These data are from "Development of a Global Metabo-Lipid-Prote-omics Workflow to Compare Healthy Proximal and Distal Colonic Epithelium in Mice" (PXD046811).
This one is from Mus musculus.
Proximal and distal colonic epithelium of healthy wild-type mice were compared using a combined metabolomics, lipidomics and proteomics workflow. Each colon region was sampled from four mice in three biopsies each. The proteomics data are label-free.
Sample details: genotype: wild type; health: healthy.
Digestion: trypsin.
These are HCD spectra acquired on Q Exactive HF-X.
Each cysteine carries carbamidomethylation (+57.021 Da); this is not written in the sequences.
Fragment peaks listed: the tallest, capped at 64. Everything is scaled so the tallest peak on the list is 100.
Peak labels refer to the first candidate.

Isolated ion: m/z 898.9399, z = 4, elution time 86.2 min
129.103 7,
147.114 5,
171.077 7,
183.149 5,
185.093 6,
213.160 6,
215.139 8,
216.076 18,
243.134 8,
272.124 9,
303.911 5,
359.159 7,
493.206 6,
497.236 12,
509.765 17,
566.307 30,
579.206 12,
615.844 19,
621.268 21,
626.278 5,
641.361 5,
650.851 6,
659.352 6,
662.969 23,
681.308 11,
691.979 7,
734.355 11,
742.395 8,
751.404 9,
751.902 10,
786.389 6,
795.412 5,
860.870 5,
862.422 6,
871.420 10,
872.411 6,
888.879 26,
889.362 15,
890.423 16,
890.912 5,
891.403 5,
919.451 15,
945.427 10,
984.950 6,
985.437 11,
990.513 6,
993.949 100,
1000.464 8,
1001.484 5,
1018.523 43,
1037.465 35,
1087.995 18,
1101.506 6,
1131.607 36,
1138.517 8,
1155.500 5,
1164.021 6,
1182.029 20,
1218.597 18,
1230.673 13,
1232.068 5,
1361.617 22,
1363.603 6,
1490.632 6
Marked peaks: 129.103 (y1-H2O); 147.114 (y1); 185.093 (internal-SP); 213.160 (internal-VL); 215.139 (a2); 243.134 (b2); 493.206 (y4); 497.236 (internal-PLGND); 509.765 (b9^2); 566.307 (b10^2); 615.844 (b11^2); 621.268 (y6); 626.278 (internal-PLGNDE); 650.851 (b12-NH3^2); 659.352 (b12^2); 662.969 (y18^3); 681.308 (y12^2); 691.979 (y19^3); 734.355 (y7); 751.404 (b14-H2O^2); 751.902 (b14-NH3^2); 795.412 (b15-NH3^2); 871.420 (y8); 888.879 (y16^2); 919.451 (b8); 945.427 (y17^2); 984.950 (y18-H2O^2); 985.437 (y18-NH3^2); 993.949 (y18^2); 1000.464 (y9); 1001.484 (b9-NH3); 1018.523 (b9); 1037.465 (y19^2); 1087.995 (y20^2); 1101.506 (y10); 1131.607 (b10); 1138.517 (y21^2); 1182.029 (y22^2); 1230.673 (b11); 1361.617 (y12)
Candidate: LETFKNADVLVSTTSPLGNDEPYTEHIGACGEK
Assignment confidence: 0.90
Formula: C155H242N40O56S
Calculated monoisotopic mass: 3591.7039 Da
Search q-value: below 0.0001
From protein: Calcium-activated chloride channel regulator 1 (Clca1, Q9D7Z6)
Position in protein: 96-128
Measured neutral mass: 3591.730 Da
Stretches of unproven order: L1-E2, T3-D8, G18-E21, P22-Y23, G28-A29, C30-E32